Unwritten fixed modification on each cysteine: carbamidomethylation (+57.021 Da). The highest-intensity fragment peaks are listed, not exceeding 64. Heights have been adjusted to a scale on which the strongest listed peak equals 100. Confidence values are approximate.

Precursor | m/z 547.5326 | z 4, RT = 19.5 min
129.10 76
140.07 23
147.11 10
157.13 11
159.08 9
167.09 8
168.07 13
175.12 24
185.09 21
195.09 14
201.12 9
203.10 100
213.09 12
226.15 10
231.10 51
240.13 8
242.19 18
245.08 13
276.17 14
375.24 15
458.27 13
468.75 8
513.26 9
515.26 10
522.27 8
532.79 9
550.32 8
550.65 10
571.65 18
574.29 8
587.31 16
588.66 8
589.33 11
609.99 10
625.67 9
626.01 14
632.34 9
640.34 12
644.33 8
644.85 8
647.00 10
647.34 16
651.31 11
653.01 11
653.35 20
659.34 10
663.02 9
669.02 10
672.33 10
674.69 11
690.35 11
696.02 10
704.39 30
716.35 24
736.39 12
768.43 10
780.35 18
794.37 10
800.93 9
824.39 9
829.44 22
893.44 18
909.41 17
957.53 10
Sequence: TEEDLKKGHQKLEEM[Oxidation]VTR (99%)
Formula: C91H155N27O33S | Theoretical neutral mass: 2186.1001 Da | From protein: Tumor susceptibility gene 101 protein (TSG101, Q99816) | Location: 259-276 | Species: Homo sapiens | Neutral mass: 2186.101 Da | Order taken from the database: L5-K6, G8-K11
Matched peaks: 175.12 [y1], 276.17 [y2], 375.24 [y3], 522.27 [y4], 651.31 [y5], 780.35 [y6], 893.44 [y7], 672.33 [y11++], 736.39 [y12++], 571.65 [y14+++], 609.99 [y15+++], 653.01 [y16+++], 696.02 [y17+++], 231.10 [b2], 704.39 [b12++], 458.27 [y4-CH4SO], 587.31 [y5-CH4SO], 716.35 [y6-CH4SO], 829.44 [y7-CH4SO], 957.53 [y8-CH4SO], 640.34 [y11-CH4SO++], 213.09 [b2-H2O], 203.10 [a2], 653.35 [y16+++ iso1]

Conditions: Material from Homo sapiens was analysed. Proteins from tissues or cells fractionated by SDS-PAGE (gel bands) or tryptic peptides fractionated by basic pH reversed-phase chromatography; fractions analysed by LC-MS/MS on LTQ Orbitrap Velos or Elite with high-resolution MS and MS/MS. Sample details: clinical group: histologically normal; time: fetal; material: testis; extract: basic reversed-phase peptide fractionation; method: basic reversed-phase fractionation, LTQ Orbitrap Elite; fraction: 22. Digestion of the proteins employed trypsin. Fragmentation = HCD.